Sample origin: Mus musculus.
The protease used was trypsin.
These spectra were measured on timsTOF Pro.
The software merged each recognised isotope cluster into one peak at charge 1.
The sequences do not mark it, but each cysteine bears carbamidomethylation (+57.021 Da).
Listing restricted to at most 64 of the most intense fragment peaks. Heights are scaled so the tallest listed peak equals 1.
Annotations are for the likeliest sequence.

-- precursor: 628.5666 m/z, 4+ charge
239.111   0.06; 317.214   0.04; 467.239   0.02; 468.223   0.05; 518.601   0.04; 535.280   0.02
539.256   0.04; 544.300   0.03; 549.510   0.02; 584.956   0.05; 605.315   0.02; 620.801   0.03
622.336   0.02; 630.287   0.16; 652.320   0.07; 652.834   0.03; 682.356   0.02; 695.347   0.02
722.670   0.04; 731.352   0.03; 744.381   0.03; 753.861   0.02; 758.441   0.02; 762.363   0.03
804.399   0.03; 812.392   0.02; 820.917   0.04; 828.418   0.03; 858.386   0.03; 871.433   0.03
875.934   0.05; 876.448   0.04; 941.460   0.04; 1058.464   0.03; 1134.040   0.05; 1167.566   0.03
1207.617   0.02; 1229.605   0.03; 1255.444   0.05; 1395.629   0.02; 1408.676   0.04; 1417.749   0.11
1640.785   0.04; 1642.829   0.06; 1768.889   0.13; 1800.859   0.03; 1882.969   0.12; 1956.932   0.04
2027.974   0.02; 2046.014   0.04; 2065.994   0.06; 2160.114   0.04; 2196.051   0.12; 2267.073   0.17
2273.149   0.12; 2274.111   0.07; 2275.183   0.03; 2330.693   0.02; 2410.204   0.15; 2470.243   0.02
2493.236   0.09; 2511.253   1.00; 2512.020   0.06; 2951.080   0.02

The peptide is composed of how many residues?
21 residues long.

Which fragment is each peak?
m/z 317.214: y3
m/z 544.300: y9(2+)
m/z 652.320: y11(2+)
m/z 518.601: y13(3+)
m/z 820.917: y14(2+)
m/z 1768.889: y15
m/z 682.356: y17(3+)
m/z 2273.149: y19
m/z 2410.204: y20
m/z 239.111: b2
m/z 630.287: b5
m/z 871.433: b7
m/z 2065.994: b17
m/z 535.280: y9-18(2+)
m/z 812.392: y14-17(2+)
m/z 875.934: y15-18(2+)
m/z 876.448: y15-17(2+)
m/z 2027.974: y17-17
m/z 539.256: b9-18(2+)
m/z 2511.253: prec

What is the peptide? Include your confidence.
THDLYIQSHISENREEIEAVK, confident

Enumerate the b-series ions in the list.
b2, b5, b7 and b17.

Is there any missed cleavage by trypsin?
Missed sites: 1, after R14.